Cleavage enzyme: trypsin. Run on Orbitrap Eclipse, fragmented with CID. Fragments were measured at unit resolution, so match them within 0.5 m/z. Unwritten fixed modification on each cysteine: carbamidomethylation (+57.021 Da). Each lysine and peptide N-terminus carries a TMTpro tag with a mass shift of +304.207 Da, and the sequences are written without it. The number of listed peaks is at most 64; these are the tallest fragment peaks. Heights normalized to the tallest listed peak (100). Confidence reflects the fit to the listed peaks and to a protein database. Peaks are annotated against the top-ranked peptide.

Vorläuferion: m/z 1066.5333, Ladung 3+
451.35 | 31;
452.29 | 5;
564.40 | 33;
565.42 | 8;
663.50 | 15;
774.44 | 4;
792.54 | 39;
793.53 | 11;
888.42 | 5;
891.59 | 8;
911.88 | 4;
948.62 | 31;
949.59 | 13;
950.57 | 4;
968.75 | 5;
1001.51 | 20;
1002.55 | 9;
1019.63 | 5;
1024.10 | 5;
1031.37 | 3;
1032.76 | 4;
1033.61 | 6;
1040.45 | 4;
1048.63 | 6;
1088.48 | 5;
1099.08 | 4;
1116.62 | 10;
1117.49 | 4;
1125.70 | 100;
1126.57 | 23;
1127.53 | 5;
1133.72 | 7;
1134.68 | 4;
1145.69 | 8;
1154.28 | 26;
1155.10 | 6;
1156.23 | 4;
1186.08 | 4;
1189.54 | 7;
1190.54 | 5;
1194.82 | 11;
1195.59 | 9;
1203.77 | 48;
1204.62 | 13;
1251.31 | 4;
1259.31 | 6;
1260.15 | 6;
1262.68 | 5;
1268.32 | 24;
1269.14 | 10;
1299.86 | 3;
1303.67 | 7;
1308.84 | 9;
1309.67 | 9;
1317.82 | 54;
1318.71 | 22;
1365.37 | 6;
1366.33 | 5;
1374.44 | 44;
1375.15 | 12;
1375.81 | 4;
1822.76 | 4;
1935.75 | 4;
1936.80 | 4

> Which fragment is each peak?
451.35 = y1 +K | 564.40 = y2 +L | 663.50 = y3 +V | 792.54 = y4 +E | 891.59 = y5 +V | 948.62 = y6 +G | 1019.63 = y7 +A | 1133.72 = y8 +N | 1262.68 = y9 +E | 1375.81 = y10 +L | 1099.08 = y17++ | 888.42 = b5 | 1001.51 = b6 +I | 1088.48 = b7 +S | 1189.54 = b8 +T | 1303.67 = b9 +N | 1822.76 = b13 | 911.88 = b13++ | 1935.75 = b14 +L | 968.75 = b14++ | 1125.70 = b17++ +ENA | 1154.28 = b18++ +G | 1203.77 = b19++ +V | 1268.32 = b20++ +E | 1317.82 = b21++ +V | 1374.44 = b22++ +L | 1024.10 = b15-H2O++ | 1194.82 = b19-H2O++ | 1259.31 = b20-H2O++ | 1308.84 = b21-H2O++ | 1365.37 = b22-H2O++ | 1116.62 = b17-H2O++ or y8-NH3 | 452.29 = y1 isotope | 565.42 = y2 isotope | 793.53 = y4 isotope | 949.59 = y6 isotope | 1002.55 = b6 isotope | 1134.68 = y8 isotope | 1190.54 = b8 isotope | 1936.80 = b14 isotope

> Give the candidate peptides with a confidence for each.
SFDSM[+15.9949]ISTNCTEELENAGVEVLK
Estimated confidence: 0.99
Could also be: none